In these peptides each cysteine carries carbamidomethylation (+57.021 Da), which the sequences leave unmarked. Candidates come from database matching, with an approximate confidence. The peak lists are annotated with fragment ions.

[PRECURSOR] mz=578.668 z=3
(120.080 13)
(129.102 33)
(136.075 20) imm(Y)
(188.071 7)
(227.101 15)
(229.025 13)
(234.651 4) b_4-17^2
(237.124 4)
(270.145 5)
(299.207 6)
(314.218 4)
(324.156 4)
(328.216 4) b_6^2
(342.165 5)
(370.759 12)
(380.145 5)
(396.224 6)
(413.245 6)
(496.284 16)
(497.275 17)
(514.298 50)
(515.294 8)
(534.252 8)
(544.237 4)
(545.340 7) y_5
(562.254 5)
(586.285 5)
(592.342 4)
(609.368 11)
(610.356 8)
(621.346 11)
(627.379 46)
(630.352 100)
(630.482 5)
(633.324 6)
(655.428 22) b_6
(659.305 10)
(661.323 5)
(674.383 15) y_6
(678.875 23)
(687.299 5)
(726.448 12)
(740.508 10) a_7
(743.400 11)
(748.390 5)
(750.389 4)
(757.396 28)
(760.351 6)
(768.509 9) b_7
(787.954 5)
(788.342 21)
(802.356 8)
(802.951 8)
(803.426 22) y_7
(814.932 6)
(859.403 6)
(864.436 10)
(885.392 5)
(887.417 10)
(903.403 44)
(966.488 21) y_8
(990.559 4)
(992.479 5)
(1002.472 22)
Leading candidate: KRISGLIYEETRGVL 90%
Molecular formula: C77H132N22O23 | Bonds covered: 5 of 14 | Source protein: Histone H4 (H4C1, P62805) | Position in protein: 45-59 | Precursor neutral mass: 1732.982 Da

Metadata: Source organism: Homo sapiens. Experimental condition: material: frontal cortex; clinical group: Alzheimer's disease. The sample was digested using Lys-N. Instrument and fragmentation method: Orbitrap Eclipse, HCD.